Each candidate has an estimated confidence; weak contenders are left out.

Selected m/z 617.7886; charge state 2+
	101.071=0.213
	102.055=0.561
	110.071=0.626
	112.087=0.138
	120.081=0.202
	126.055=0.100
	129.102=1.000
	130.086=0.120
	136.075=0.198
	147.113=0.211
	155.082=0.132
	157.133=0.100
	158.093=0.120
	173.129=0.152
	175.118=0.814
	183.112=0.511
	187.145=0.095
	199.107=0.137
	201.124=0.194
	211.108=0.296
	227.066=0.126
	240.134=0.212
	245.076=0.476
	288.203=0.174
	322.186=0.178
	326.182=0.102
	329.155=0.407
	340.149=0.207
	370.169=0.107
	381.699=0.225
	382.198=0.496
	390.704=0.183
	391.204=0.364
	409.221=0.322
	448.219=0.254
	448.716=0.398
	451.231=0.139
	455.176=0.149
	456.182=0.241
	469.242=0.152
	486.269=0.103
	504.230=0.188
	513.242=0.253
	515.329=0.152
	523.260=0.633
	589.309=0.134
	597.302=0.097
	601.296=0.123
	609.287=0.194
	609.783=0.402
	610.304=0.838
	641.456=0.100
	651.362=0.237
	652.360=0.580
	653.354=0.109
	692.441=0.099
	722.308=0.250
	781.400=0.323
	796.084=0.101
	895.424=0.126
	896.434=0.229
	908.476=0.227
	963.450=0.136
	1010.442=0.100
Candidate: (-17.03)-QVEDEKNSFR 99%
Molecular formula: C52H79N15O20; Error: +0.1 ppm; Explained intensity: 36%; Bonds covered: 8 of 9; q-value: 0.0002; Species: Homo sapiens; Measured neutral mass: 1233.563 Da; Stretches of unproven order: Q1-V2
Fragment ions:
y1+ 175.118
y2+ 322.186
y3+ 409.221
y4+ 523.260
y5+ 651.362
y5++ 326.182
y6++ 390.704
y7+ 895.424
y7++ 448.219
b2+ 211.108
b3+ 340.149
b4+ 455.176
y1-NH3+ 158.093
y3-H2O+ 391.204
y6-H2O++ 381.699
y8-NH3++ 504.230
a2+ 183.112
imm. Q 101.071
imm. E 102.055
imm. R-NH3 112.087
imm. F 120.081

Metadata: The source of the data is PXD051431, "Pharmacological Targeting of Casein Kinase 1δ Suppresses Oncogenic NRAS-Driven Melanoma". Taxon: Homo sapiens. Experimental condition: material: cells; treatment: bait: FLAG-S-USP46; extract: tandem affinity purification (anti-FLAG then S-protein). Cleaved with trypsin. Acquired on Q Exactive with HCD.